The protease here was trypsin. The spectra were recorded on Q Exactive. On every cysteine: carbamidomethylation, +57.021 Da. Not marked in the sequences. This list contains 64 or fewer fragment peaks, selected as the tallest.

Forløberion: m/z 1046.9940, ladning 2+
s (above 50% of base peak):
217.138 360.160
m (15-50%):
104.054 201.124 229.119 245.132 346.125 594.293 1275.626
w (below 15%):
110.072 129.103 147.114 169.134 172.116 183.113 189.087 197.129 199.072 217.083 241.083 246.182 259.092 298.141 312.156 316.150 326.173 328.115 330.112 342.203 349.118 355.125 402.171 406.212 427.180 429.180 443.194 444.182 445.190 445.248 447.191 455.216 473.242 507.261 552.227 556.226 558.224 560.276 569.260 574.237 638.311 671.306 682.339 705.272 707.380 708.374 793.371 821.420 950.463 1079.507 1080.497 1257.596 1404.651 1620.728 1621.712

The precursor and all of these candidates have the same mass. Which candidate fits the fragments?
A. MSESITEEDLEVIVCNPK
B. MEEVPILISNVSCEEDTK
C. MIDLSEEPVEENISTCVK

Choice C, MIDLSEEPVEENISTCVK. The counts of b and y ions that match are 1 for A, 1 for B and 15 for C.

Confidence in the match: high
What each peak is: 147.114 = y1 | 246.182 = y2 | 406.212 = y3 | 507.261 = y4 | 594.293 = y5 | 707.380 = y6 | 821.420 = y7 | 950.463 = y8 | 1079.507 = y9 | 1275.626 = y11 | 638.311 = y11^2+ | 245.132 = b2 | 360.160 = b3 | 473.242 = b4 | 560.276 = b5 | 129.103 = y1-H2O | 671.306 = b6-H2O | 217.138 = a2 | 445.248 = a4 | 169.134 = internal PV-CO | 183.113 = internal LS-H2O | 189.087 = internal ST | 197.129 = internal PV | 199.072 = internal SE-H2O | 201.124 = internal LS | 217.083 = internal SE | 229.119 = internal ID | 241.083 = internal EE-H2O | 259.092 = internal EE | 298.141 = internal DLS-H2O | 316.150 = internal DLS | 326.173 = internal EPV | 328.115 = internal SEE-H2O | 342.203 = internal IDL | 346.125 = internal SEE | 349.118 = internal STC | 455.216 = internal EEPV | 569.260 = internal PVEEN | 682.339 = internal PVEENI | 104.054 = immonium M